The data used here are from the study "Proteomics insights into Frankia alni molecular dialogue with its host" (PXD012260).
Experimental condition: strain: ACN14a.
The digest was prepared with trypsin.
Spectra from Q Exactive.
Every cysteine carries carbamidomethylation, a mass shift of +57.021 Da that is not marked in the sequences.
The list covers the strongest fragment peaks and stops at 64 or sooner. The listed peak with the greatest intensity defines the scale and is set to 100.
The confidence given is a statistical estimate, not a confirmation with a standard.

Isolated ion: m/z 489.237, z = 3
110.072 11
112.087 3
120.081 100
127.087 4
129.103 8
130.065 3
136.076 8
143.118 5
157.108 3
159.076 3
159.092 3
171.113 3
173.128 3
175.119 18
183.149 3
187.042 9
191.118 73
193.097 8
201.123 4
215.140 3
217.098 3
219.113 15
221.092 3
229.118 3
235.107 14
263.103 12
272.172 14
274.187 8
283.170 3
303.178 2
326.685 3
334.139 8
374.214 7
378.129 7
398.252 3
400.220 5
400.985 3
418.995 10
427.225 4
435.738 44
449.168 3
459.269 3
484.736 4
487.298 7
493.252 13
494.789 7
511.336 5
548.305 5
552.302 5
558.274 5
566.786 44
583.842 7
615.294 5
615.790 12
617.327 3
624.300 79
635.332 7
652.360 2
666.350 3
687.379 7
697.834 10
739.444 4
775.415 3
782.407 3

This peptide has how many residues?
It has 12 residues.

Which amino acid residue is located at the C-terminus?
R, arginine.

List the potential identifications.
AFDFDAFSHRPR
Certainty: high

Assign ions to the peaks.
175.119 → y1
272.172 → y2
283.170 → y4^2+
652.360 → y5
326.685 → y5^2+
400.220 → y6^2+
435.738 → y7^2+
493.252 → y8^2+
566.786 → y9^2+
624.300 → y10^2+
697.834 → y11^2+
219.113 → b2
334.139 → b3
157.108 → y1-18
548.305 → y4-17
635.332 → y5-17
782.407 → y6-17
427.225 → y7-17^2+
484.736 → y8-17^2+
558.274 → y9-17^2+
615.294 → y10-18^2+
615.790 → y10-17^2+
191.118 → a2
217.098 → FS-18 internal
235.107 → FS internal
263.103 → FD internal
378.129 → DFD internal
449.168 → DFDA internal
110.072 → imm. H
112.087 → imm. R-17
120.081 → imm. F

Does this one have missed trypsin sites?
The peptide contains none.

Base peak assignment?
m/z 120.081 is assigned as imm. F, that is, the immonium ion of phenylalanine.